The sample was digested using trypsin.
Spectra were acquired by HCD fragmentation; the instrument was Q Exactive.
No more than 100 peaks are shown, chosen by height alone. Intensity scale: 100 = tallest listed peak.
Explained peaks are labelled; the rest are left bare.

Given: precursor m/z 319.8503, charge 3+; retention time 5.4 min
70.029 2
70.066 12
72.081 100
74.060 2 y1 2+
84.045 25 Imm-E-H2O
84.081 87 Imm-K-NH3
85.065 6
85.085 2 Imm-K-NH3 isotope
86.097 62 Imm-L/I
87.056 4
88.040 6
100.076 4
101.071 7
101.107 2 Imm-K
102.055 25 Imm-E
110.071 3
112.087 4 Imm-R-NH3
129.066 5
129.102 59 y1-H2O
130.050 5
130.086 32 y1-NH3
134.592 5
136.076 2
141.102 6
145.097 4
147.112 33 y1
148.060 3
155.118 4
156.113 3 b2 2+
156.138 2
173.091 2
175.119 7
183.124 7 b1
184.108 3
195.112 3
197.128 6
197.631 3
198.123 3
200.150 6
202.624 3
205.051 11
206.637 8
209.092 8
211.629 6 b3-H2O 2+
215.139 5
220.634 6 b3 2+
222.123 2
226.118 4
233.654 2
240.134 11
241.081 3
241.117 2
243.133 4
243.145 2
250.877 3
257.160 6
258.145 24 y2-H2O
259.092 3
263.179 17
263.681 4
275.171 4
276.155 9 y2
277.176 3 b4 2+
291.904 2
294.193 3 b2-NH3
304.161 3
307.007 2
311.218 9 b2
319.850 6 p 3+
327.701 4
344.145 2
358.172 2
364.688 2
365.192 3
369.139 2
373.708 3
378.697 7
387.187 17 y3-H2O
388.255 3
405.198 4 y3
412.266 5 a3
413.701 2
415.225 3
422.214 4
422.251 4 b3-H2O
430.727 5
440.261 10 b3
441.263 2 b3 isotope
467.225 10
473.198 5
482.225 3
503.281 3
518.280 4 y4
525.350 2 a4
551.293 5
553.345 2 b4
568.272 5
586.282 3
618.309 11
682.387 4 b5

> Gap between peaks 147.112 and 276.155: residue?
The gap comes to 129.043. The residue that fits is glutamate (E), residue mass 129.043.

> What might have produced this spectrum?
  (+26)-RKELEEK (0.85)
  something unlisted (0.15)

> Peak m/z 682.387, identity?
The peak at m/z 682.387 is assigned to b5, which represents the first 5 residues (RKELE), charge 1+.

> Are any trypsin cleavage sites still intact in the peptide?
Uncut after R1 and K2; total 2.

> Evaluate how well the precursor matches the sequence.
Error in ppm: 0.0 (calculated m/z 319.8503).